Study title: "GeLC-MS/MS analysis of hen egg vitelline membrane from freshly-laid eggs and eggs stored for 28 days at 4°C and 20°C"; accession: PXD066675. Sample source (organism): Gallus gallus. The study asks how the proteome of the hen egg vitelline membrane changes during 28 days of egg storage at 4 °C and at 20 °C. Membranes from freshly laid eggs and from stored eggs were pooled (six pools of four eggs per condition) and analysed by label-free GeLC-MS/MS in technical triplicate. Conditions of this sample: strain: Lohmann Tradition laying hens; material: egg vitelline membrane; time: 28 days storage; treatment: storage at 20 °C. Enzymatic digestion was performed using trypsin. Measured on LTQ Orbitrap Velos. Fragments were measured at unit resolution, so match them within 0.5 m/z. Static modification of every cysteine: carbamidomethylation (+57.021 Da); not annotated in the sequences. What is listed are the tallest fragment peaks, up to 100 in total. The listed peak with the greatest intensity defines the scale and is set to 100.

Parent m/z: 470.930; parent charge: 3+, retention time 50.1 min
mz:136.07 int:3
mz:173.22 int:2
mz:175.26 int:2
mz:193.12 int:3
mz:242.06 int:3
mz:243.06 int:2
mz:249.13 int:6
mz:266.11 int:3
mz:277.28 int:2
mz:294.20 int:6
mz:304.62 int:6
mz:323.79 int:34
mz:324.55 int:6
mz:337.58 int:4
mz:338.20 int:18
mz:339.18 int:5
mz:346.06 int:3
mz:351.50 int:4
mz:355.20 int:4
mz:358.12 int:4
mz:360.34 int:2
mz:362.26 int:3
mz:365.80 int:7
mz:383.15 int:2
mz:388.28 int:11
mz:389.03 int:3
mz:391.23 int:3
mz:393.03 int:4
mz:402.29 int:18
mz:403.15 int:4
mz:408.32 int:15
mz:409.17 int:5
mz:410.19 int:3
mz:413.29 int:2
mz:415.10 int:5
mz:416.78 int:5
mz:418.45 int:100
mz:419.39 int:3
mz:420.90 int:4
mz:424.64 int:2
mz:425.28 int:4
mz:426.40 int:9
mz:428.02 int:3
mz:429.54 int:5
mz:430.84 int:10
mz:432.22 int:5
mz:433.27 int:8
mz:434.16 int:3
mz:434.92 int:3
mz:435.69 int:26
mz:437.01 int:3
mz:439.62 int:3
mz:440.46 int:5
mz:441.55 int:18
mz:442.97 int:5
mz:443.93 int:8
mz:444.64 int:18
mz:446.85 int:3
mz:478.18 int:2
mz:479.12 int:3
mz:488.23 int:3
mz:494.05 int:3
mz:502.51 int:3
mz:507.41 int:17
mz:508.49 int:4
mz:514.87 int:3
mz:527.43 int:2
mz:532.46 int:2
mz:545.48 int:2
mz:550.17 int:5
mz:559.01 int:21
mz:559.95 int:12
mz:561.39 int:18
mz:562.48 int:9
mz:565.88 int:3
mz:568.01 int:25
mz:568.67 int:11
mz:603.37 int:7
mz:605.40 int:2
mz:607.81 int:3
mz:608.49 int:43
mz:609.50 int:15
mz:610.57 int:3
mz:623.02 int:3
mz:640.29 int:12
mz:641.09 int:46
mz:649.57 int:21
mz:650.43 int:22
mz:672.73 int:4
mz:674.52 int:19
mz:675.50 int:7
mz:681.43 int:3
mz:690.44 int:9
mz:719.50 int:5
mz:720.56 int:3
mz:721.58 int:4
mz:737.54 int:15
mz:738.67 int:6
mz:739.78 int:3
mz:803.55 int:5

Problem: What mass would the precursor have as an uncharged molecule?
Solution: Subtract 1.00728 from the m/z and multiply the result by 3: 1409.768 Da.

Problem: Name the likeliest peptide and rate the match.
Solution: LYRAGLETVNFK (confidence 0.99)

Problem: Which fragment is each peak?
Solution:
y5: 608.49
y10^2: 568.01
y11^2: 649.57
b6: 674.52
b7^2: 402.29
b5: 561.39
b6^2: 338.20
y4: 507.41
y3: 408.32
y5 13C: 609.50
y6: 737.54
b5 13C: 562.48
b8-H2O^2: 443.93
b6 13C: 675.50
y6 13C: 738.67
y2: 294.20
y3 13C: 409.17
b7: 803.55
y4 13C: 508.49

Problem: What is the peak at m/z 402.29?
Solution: At m/z 402.29 the ion is b7^2, which denotes the first 7 residues (LYRAGLE), charge 2+.

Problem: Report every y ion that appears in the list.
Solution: y2, y3, y4, y5, y6, y10 and y11.

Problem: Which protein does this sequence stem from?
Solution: Ovalbumin-related protein X (SERPINB14C) (OVALX, A0A8V0YAS0), residues 184 to 195.

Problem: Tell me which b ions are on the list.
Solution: b5, b6 and b7.